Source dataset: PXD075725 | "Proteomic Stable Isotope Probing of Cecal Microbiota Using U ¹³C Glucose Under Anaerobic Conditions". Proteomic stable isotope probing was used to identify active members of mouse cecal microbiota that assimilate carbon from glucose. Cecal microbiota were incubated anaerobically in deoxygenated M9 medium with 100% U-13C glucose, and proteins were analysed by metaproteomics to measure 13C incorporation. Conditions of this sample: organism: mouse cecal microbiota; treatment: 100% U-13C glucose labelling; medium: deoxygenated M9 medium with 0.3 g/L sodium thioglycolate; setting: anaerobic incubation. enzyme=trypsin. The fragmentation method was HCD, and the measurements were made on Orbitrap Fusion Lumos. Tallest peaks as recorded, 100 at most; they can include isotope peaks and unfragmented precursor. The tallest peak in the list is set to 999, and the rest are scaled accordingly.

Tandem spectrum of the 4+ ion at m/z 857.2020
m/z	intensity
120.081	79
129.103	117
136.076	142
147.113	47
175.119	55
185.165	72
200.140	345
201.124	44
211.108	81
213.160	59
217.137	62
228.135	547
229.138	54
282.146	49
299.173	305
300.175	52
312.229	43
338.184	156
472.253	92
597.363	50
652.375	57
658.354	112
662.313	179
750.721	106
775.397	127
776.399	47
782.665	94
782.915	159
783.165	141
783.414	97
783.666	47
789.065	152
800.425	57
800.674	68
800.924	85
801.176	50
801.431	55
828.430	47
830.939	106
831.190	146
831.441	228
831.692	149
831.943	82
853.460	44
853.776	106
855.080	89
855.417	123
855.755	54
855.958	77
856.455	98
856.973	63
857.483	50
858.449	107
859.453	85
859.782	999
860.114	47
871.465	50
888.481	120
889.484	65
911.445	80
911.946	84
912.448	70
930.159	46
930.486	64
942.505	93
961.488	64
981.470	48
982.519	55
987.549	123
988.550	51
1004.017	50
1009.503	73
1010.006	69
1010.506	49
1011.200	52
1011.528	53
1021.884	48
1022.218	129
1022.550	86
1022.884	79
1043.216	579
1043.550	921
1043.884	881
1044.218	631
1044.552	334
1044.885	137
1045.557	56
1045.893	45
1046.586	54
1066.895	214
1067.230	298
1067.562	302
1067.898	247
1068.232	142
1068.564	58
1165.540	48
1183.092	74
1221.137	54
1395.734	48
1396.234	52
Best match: NLAPSGVTFVIVKDDALGHVDRPIPTM[Oxidation]LDYR (prob. 0.90)
Formula: C153H245N41O46S | Precursor error: -0.7 ppm | Share of listed intensity explained: 49% | Measured neutral mass: 3424.779 Da | Stretches of unproven order: N1-L2, P4-D29
Peak assignments:
mz,ion
120.081,F immonium
136.076,Y immonium
175.119,y1
200.140,a2
211.108,b2-NH3
228.135,b2
229.138,b2 isotope
282.146,b3-NH3
299.173,b3
300.175,b3 isotope
312.229,internal-VIV
338.184,y2
782.665,y28 4+
782.915,y28 4+ isotope
783.165,y28 4+ 2nd isotope
783.414,y28 4+ 3rd isotope
800.425,y29 4+
800.674,y29 4+ isotope
800.924,y29 4+ 2nd isotope
801.176,y29 4+ 3rd isotope
1043.216,y28 3+
1043.550,y28 3+ isotope
1043.884,y28 3+ 2nd isotope
1044.218,y28 3+ 3rd isotope
1066.895,y29 3+
1067.230,y29 3+ isotope
1067.562,y29 3+ 2nd isotope
1067.898,y29 3+ 3rd isotope